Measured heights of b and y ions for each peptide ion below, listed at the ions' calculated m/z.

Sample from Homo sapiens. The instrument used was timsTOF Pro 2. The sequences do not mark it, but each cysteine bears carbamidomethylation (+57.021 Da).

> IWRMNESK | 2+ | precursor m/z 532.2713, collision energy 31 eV
300.171, 57 "b2"
456.272, 62 "b3"
587.312, 51 "b4"
701.355, 68 "b5"
764.372, 100 "y6"
830.398, 89 "b6"
917.430, 30 "b7"
950.451, 66 "y7"

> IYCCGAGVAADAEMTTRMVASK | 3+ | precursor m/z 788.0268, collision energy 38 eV
234.145, 54 "y2"
277.155, 95 "b2"
305.182, 42 "y3"
396.723, 47 "y7++"
437.185, 73 "b3"
535.291, 37 "y5"
597.216, 39 "b4"
654.237, 23 "b5"
691.392, 30 "y6"
705.839, 37 "y13++"
725.275, 47 "b6"
741.358, 100 "y14++"
782.296, 48 "b7"
790.892, 55 "y15++"
819.403, 42 "y16++"
854.921, 43 "y17++"
881.364, 36 "b8"
883.432, 37 "y18++"
893.487, 29 "y8"
952.402, 42 "b9"
963.448, 77 "y19++"
1023.439, 30 "b10"
1043.463, 85 "y20++"
1124.995, 35 "y21++"
1138.466, 23 "b11"
1153.570, 11 "y10"
1224.608, 19 "y11"
1410.672, 14 "y13"
1481.709, 18 "y14"

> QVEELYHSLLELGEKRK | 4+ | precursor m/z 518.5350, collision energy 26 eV
303.214, 67 "y2"
365.732, 56 "y6++"
486.795, 20 "y8++"
560.352, 73 "y4"
586.854, 61 "y10++"
599.304, 100 "b5"
617.373, 58 "y5"
655.383, 81 "y11++"
736.915, 64 "y12++"
793.457, 74 "y13++"
859.500, 86 "y7"
922.499, 94 "y15++"
972.584, 79 "y8"
1085.668, 37 "y9"
1172.700, 7 "y10"

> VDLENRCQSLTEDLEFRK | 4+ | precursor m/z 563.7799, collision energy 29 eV
215.103, 19 "b2"
303.214, 27 "y2"
328.187, 20 "b3"
346.708, 16 "y5++"
404.222, 32 "y6++"
444.206, 18 "b7++"
450.282, 28 "y3"
457.229, 11 "b4"
468.743, 52 "y7++"
508.235, 32 "b8++"
519.267, 96 "y8++"
551.751, 15 "b9++"
571.272, 28 "b5"
575.809, 68 "y9++"
579.325, 100 "y4"
608.293, 15 "b10++"
619.325, 2 "y10++"
658.817, 14 "b11++"
683.354, 16 "y11++"
692.409, 97 "y5"
723.338, 14 "b12++"
727.373, 38 "b6"
763.369, 25 "y12++"
780.852, 22 "b13++"
807.436, 100 "y6"
841.420, 51 "y13++"
887.404, 4 "b7"
898.441, 48 "y14++"
936.479, 50 "y7"
962.963, 27 "y15++"
975.449, 13 "b16++"
1019.505, 40 "y16++"
1037.526, 81 "y8"
1102.495, 19 "b9"
1150.610, 30 "y9"
1215.579, 5 "b10"
1237.642, 10 "y10"

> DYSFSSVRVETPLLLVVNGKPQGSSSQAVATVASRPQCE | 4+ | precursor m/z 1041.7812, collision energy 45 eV
533.202, 100 "y4"
689.304, 51 "y5"
776.336, 50 "y6"
797.909, 58 "b14++"
847.373, 42 "y7"
854.451, 55 "b15++"
903.985, 57 "b16++"
946.441, 65 "y8"
953.520, 47 "b17++"
1041.500, 26 "b9"
1044.511, 65 "y20++"
1047.489, 35 "y9"
1073.021, 18 "y21++"
1118.526, 24 "y10"
1217.594, 69 "y11"
1287.682, 60 "b24++"
1288.631, 46 "y12"

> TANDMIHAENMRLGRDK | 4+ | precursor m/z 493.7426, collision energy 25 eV
402.162, 36 "b4"
495.269, 87 "y8++"
559.790, 64 "y9++"
595.309, 63 "y10++"
663.838, 71 "y11++"
720.380, 46 "y12++"
785.901, 39 "y13++"
843.414, 100 "y14++"
875.488, 27 "y7"
913.425, 36 "b16++"
989.531, 10 "y8"

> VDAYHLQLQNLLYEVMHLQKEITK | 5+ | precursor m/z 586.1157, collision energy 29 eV
564.316, 66 "y9++"
591.799, 100 "b10++"
678.371, 52 "y11++"
699.346, 37 "b6"
759.903, 54 "y12++"
816.445, 54 "y13++"
827.405, 15 "b7"
859.525, 36 "y7"
940.489, 56 "b8"

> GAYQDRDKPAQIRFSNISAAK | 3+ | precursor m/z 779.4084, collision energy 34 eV
292.129, 100 "b3"
376.219, 35 "y4"
535.215, 43 "b5"
690.378, 45 "y7"
701.894, 19 "y13++"
765.941, 70 "y14++"
806.343, 84 "b7"
934.438, 47 "b8"
1060.038, 67 "b19++"
1095.556, 90 "b20++"
1104.580, 89 "y19++"

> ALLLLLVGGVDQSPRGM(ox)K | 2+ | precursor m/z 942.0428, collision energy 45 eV
298.213, 34 "b3"
411.297, 40 "b4"
524.381, 28 "b5"
604.324, 35 "y5"
637.465, 69 "b6"
691.356, 30 "y6"
736.533, 36 "b7"
793.555, 40 "b8"
819.414, 100 "y7"
850.576, 40 "b9"
934.441, 23 "y8"
1064.671, 25 "b11"
1090.531, 14 "y10"
1147.552, 21 "y11"
1246.621, 24 "y12"
1279.762, 28 "b13"
1359.705, 23 "y13"
1472.789, 16 "y14"

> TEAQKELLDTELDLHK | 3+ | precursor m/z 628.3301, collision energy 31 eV
231.098, 100 "b2"
284.172, 33 "y2"
302.135, 30 "b3"
397.256, 24 "y3"
428.232, 40 "y7++"
430.193, 29 "b4"
457.253, 28 "b8++"
485.746, 28 "y8++"
512.283, 24 "y4"
514.767, 27 "b9++"
542.288, 17 "y9++"
625.367, 48 "y5"
629.812, 20 "b11++"
663.351, 27 "y11++"
686.354, 47 "b12++"
687.331, 25 "b6"
727.398, 32 "y12++"
754.409, 18 "y6"
791.428, 28 "y13++"
800.409, 37 "b14++"
800.415, 44 "b7"
826.946, 46 "y14++"
855.457, 11 "y7"
891.468, 36 "y15++"
913.499, 14 "b8"
970.484, 21 "y8"
1028.526, 32 "b9"
1083.568, 17 "y9"
1129.573, 14 "b10"
1196.652, 16 "y10"
1325.695, 33 "y11"
1371.700, 26 "b12"
1453.790, 13 "y12"

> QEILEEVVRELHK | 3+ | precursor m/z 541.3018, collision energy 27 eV
258.108, 55 "b2"
391.238, 21 "y6++"
397.256, 88 "y3"
505.293, 66 "y8++"
569.814, 48 "y9++"
626.356, 74 "y10++"
682.399, 48 "y5"
682.898, 100 "y11++"
738.396, 45 "b12++"
747.420, 54 "y12++"
1009.579, 27 "y8"
1138.621, 14 "y9"
1338.726, 31 "b11"

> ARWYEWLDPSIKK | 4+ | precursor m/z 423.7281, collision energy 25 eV
475.324, 100 "y4"
572.377, 85 "y5"
577.288, 21 "b4"
706.331, 52 "b5"
892.410, 82 "b6"